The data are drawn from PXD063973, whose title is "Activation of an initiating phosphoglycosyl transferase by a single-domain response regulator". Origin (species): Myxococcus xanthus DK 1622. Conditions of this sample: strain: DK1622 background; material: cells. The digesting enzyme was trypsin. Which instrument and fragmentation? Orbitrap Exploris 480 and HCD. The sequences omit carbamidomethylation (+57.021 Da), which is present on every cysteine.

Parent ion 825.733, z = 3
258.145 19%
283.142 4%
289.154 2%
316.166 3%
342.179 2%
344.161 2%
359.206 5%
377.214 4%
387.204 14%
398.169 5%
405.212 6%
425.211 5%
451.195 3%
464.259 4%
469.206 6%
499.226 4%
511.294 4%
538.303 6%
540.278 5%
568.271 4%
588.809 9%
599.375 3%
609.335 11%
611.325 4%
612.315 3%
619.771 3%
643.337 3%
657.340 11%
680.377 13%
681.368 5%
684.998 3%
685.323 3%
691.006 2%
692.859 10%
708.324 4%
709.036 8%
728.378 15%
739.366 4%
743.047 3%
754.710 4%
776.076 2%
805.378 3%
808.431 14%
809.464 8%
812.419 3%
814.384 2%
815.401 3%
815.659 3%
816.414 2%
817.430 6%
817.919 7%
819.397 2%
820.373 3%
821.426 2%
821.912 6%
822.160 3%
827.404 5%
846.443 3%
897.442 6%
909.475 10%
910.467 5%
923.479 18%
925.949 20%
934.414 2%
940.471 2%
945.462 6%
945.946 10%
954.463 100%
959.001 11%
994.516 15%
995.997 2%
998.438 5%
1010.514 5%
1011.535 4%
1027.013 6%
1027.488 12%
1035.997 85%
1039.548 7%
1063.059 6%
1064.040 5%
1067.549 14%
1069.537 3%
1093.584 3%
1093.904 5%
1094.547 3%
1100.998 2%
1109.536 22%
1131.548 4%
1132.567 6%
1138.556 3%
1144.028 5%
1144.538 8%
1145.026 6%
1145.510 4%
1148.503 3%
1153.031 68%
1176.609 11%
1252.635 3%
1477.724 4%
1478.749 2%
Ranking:
* AVSFYGGCRPQNAGTTQAALSYR (confident, 99%)
Calculated monoisotopic mass: 2474.1761 Da; Matched intensity: 60%; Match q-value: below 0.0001; Protein match: Lipoprotein (MXAN_0962, Q1DDQ0); Protein positions: 947-969; Order not fixed by the main ion series: A1-V2, P10-Q11, N12-A13, S21-R23
Explained peaks: 258.145 (b3), 387.204 (b4-H2O), 398.169 (int(SFY)), 405.212 (b4), 425.211 (y3), 538.303 (y4), 540.278 (a5), 568.271 (b5), 609.335 (y5), 680.377 (y6), 739.366 (y14++), 808.431 (y7), 817.430 (y15++), 897.442 (y16++), 909.475 (y8), 925.949 (y17++), 945.462 (y18-H2O++), 945.946 (y18-NH3++), 954.463 (y18++), 998.438 (b9), 1010.514 (y9), 1027.488 (y19-NH3++), 1035.997 (y19++), 1067.549 (y10), 1100.998 (y20-NH3++), 1109.536 (y20++), 1144.028 (y21-H2O++), 1144.538 (y21-NH3++), 1153.031 (y21++), 1252.635 (y12), 1477.724 (y14)